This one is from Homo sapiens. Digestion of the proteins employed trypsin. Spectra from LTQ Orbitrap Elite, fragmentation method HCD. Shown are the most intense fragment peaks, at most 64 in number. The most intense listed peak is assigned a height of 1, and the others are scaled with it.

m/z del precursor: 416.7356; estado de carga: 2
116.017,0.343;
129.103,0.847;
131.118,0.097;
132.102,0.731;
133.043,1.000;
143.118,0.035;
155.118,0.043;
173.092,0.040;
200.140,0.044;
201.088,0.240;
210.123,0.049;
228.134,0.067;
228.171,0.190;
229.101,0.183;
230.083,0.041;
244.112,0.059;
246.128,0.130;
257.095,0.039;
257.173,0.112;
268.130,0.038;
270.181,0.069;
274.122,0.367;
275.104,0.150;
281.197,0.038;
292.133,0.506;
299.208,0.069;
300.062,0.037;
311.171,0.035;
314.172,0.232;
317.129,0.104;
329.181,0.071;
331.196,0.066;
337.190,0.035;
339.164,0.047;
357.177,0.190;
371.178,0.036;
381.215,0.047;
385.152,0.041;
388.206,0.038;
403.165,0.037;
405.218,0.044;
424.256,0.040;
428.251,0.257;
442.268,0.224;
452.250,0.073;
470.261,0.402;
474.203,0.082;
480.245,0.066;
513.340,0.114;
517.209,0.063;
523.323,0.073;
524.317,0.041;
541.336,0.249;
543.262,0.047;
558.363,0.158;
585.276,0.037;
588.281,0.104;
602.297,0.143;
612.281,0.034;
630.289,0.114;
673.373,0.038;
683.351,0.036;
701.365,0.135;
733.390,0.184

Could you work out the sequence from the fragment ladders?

The precursor ion (m/z 416.7356, charge 2+) has a neutral mass of 831.457 Da.

The y series goes from the C-terminus, and its starting value is water plus a proton (19.018):
y1 132.102: +113.084 = L/I
y2 292.133: +160.031 = C(+57.02)
y3 405.218: +113.085 = L/I
y ion 733.390: +328.172 = an unresolved gap
Last y ion to MH+: 99.07 = V

Series: b; read from: N-terminus; start: a proton (1.007):
b2 228.171: +227.164 = perhaps K + V (order unknown)
b3 299.208: +71.037 = A
b4 428.251: +129.043 = E
b5 541.336: +113.085 = L/I
b6 701.365: +160.029 = C(+57.02)
Subtract the last b ion from the whole peptide (MH+, less water): 113.09 = L/I

Joining the ladders at b 228.171 and y 733.390: 128.09 = K

Sequence matched: VKAELC(+57.02)L (theoretical mass 831.452 Da). The steps do not tell L from I, so the letters chosen there are not shown by the ladders.

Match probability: 0.99
Fragment ions: y1 = 132.102, immonium C(cam) = 133.043, b2 = 228.171, y2-H2O = 274.122, b3-H2O = 281.197, y2 = 292.133, b3 = 299.208, internal KAE-H2O = 311.171, internal AEL = 314.172, internal KAE = 329.181, internal ELC(+57.02)-H2O = 385.152, internal ELC(+57.02) = 403.165, y3 = 405.218, b4 = 428.251, internal KAEL = 442.268, internal AELC(+57.02) = 474.203, a5 = 513.340, b5-H2O = 523.323, b5 = 541.336, a6 = 673.373, b6-H2O = 683.351, b6 = 701.365, y6 = 733.390